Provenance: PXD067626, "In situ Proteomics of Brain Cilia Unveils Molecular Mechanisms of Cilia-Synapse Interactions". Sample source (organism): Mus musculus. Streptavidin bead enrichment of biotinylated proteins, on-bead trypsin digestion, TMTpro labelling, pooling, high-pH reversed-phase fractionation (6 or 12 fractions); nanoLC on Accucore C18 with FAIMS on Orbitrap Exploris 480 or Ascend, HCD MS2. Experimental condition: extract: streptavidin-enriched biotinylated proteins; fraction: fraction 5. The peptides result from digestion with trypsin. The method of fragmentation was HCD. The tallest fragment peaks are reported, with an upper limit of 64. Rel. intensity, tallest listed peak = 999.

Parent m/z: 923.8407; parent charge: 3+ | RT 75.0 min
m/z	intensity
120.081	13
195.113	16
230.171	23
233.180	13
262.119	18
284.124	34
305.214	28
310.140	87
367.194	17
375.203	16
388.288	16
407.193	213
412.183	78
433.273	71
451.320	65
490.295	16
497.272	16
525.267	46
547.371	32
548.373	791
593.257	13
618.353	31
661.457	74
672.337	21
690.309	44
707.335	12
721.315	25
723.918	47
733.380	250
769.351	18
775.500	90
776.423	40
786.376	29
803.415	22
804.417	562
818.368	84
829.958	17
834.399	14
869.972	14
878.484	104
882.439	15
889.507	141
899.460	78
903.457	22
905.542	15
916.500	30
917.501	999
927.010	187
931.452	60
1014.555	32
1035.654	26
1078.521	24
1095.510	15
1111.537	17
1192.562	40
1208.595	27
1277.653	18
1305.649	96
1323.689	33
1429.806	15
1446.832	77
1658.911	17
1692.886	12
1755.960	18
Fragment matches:
- 451.320: y1 +K(+304.21)
- 548.373: y2 +P
- 661.457: y3 +L
- 775.500: y4 +N
- 1035.654: y6 +IF
- 1446.832: y10
- 723.918: y10(2+)
- 1658.911: y12 +PD
- 829.958: y12(2+)
- 1755.960: y13 +P
- 878.484: y13(2+)
- 927.010: y14(2+) +P
- 433.273: b1 +(+304.21)-Q
- 490.295: b2 +G
- 618.353: b3 +Q
- 733.380: b4 +D
- 804.417: b5 +A
- 917.501: b6 +I
- 1014.555: b7 +P
- 1323.689: b10 +PPD
- 905.542: y5-17
- 1429.806: y10-17
- 869.972: y13-17(2+)
- 776.423: a5
- 889.507: a6
- 195.113: int PP
- 262.119: int FN
- 284.124: int PGE
- 310.140: int PPD
- 375.203: int IFN
- 407.193: int PPPD
- 412.183: int PGEQ
- 525.267: int PGEQI
- 593.257: int PPDPGE
- 672.337: int PGEQIF
- 120.081: imm. F
- 305.214: tag ion
Possible peptides:
1. (+304.21)-QGQDAIPPPDPGEQIFNLPK(+304.21) [99%]
Mods: a TMTpro tag on the N-terminus and a TMTpro tag on K20
Molecular formula: C113[13C]14H199N27[15N]4O37
Error: +0.3 ppm
Share of listed intensity explained: 84%
Bond coverage: 14 of 19
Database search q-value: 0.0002
Organism: Mus musculus
Observed mass: 2768.500 Da
Order not shown by the fragments: P9-D10, P11-Q14, I15-F16